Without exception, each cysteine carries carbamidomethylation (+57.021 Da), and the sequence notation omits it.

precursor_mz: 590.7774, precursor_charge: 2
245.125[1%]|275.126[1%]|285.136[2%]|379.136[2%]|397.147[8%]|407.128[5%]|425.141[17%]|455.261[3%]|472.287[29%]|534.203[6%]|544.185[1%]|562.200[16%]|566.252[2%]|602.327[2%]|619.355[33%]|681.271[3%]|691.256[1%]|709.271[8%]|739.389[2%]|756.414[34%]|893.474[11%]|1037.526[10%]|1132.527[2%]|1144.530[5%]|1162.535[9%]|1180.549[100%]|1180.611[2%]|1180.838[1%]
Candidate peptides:
1) [+27.9949]-DGSHHFPISR | 90%
Modified residues: formylation on the N-terminus
Molecular formula: C51H73N17O16
Theoretical neutral mass: 1179.5421 Da
Error: -1.6 ppm
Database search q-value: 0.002
What each peak is: {"245.125": "y2-NH3", "275.126": "internal HH", "285.136": "internal HF", "397.147": "a4", "407.128": "b4-H2O", "425.141": "b4", "455.261": "y4-NH3", "472.287": "y4", "534.203": "a5", "544.185": "b5-H2O", "562.200": "b5", "602.327": "y5-NH3", "619.355": "y5", "681.271": "a6", "691.256": "b6-H2O", "709.271": "b6", "739.389": "y6-NH3", "756.414": "y6", "893.474": "y7", "1037.526": "y9", "1180.549": "p"}

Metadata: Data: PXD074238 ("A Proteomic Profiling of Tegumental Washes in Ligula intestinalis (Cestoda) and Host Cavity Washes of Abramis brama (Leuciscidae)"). The sample: extract: PBS wash with protease inhibitors. The digest was prepared with trypsin. The instrument in this experiment was timsTOF Pro.